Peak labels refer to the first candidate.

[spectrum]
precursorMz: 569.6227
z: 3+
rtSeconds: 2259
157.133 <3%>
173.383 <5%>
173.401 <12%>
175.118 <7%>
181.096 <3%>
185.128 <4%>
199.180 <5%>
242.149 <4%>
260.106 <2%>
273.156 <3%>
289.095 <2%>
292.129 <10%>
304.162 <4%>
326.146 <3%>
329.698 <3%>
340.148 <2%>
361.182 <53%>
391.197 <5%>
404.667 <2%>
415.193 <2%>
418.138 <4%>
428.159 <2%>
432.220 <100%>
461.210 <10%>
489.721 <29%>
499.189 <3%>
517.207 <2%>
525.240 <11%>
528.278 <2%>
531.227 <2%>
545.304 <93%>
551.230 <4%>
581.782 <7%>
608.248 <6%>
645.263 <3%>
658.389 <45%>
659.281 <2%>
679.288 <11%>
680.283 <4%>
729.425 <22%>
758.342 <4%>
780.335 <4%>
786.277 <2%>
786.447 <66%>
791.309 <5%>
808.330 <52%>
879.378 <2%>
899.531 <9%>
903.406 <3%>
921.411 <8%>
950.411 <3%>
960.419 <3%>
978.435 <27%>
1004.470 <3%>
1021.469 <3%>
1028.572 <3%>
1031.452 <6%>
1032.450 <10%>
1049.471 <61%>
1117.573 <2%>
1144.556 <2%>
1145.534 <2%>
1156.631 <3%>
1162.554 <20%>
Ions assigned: int. AL-CO 157.133, y1 175.118, y3++ 181.096, int. AL 185.128, int. LGA 242.149, int. VC(cam) 260.106, y5++ 273.156, int. C(cam)GA 289.095, b2 292.129, y2 304.162, y6++ 329.698, y3 361.182, b3 391.197, y4-NH3 415.193, int. C(cam)GAE 418.138, y4 432.220, y5-NH3 528.278, y5 545.304, b4 551.230, b5 608.248, y6 658.389, b6 679.288, y7 729.425, a7 780.335, y8 786.447, b7-NH3 791.309, b7 808.330, y9 899.531, b8-H2O 903.406, b8 921.411, b9-H2O 960.419, b9 978.435, y10 1028.572, b10-H2O 1031.452, b10-NH3 1032.450, b10 1049.471, b11-H2O 1144.556, b11-NH3 1145.534, y12 1156.631, b11 1162.554
Top candidate: YQVC(cam)GAELGALLAGER (confidence 99%)
PTMs: carbamidomethylation on C4 | Monoisotopic mass: 1705.8458 Da | Mass error: +0.3 ppm | Cleavages seen: 14 of 15 | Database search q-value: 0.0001 | Species: Ferrimicrobium acidiphilum | Observed mass: 1705.846 Da

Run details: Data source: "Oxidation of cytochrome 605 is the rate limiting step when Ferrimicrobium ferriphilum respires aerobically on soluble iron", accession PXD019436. Sample: Ferrimicrobium acidiphilum DSM 19497. Digestion was done with trypsin. The mass spectrometer used was Orbitrap Fusion, with HCD as the fragmentation method.